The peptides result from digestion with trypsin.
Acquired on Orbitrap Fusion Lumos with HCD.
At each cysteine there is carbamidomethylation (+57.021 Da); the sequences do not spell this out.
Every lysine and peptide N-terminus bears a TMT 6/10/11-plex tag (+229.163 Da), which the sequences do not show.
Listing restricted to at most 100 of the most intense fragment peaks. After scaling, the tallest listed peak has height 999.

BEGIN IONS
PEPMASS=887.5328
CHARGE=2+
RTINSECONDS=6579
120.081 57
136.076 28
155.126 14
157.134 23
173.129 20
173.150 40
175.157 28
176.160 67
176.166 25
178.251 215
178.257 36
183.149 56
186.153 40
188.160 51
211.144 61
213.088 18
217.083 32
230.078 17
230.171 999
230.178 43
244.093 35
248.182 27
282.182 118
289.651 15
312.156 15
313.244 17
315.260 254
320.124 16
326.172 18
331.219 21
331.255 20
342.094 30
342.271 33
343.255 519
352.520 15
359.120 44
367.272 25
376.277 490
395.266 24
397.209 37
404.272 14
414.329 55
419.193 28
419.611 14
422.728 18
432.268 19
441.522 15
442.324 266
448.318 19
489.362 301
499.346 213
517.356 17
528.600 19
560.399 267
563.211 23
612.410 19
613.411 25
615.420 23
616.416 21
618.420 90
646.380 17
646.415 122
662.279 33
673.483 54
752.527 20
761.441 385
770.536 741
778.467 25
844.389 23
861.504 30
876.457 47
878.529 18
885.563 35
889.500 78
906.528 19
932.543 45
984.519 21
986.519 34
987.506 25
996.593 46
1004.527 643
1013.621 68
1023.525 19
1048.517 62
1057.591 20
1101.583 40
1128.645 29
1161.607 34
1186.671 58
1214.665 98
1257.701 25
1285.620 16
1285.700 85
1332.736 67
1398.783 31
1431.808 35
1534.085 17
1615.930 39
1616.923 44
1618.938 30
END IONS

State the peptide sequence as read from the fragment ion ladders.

The precursor at m/z 887.5328 with charge 2+ has a neutral mass of 1773.051 Da.

y series read C-terminus first; origin at water plus a proton (19.018):
y1 376.277: +357.259 = K(+229.16)
y2 489.362: +113.085 = L/I
y3 560.399: +71.037 = A
y4 673.483: +113.084 = L/I
y5 770.536: +97.053 = P
y6 885.563: +115.027 = D
y7 1013.621: +128.058 = Q
y8 1128.645: +115.024 = D
y10 1332.736: +204.091 = tentatively F + G, order unknown
y11 1431.808: +99.072 = V
Going from the last y ion to the whole peptide (MH+): 342.25 = L/I with the terminal +229.16

Stepping through the b ions from the N-terminus, beginning from a proton (1.007):
b1 343.255: +342.248 = L/I with the terminal +229.16
b2 442.324: +99.069 = V
b3 499.346: +57.022 = G
b4 646.415: +147.069 = F
b5 761.441: +115.026 = D
b6 889.500: +128.059 = Q
b7 1004.527: +115.027 = D
b8 1101.583: +97.056 = P
b9 1214.665: +113.082 = L/I
b10 1285.700: +71.035 = A
b11 1398.783: +113.083 = L/I
MH+ less water exceeds the last b ion by 357.26, corresponding to K(+229.16)

matched_peptide = LVGFDQDPLAIK; calculated_mass = 1773.044 Da. The masses do not tell L from I, so that choice is not read from the ladders.

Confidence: 99%
Annotation: 120.081 [immonium F], 183.149 [int(PL-CO)], 211.144 [int(PL)], 213.088 [int(DP)], 230.171 [cleaved tag], 244.093 [int(DQ)], 282.182 [int(PLA)], 315.260 [a1], 320.124 [int(GFD)], 326.172 [int(DPL)], 343.255 [b1], 359.120 [int(DQD)], 376.277 [y1], 395.266 [int(PLAI)], 397.209 [int(DPLA)], 414.329 [a2], 419.193 [int(VGFD)], 442.324 [b2], 489.362 [y2], 499.346 [b3], 560.399 [y3], 618.420 [a4], 646.415 [b4], 673.483 [y4], 761.441 [b5], 770.536 [y5], 861.504 [a6], 878.529 [precursor-H2O²⁺], 885.563 [y6], 889.500 [b6], 986.519 [b7-H2O], 987.506 [b7-NH3], 996.593 [y7-NH3], 1004.527 [b7], 1013.621 [y7], 1101.583 [b8], 1128.645 [y8], 1186.671 [a9], 1214.665 [b9], 1257.701 [y9-H2O], 1285.700 [b10], 1332.736 [y10], 1398.783 [b11], 1431.808 [y11]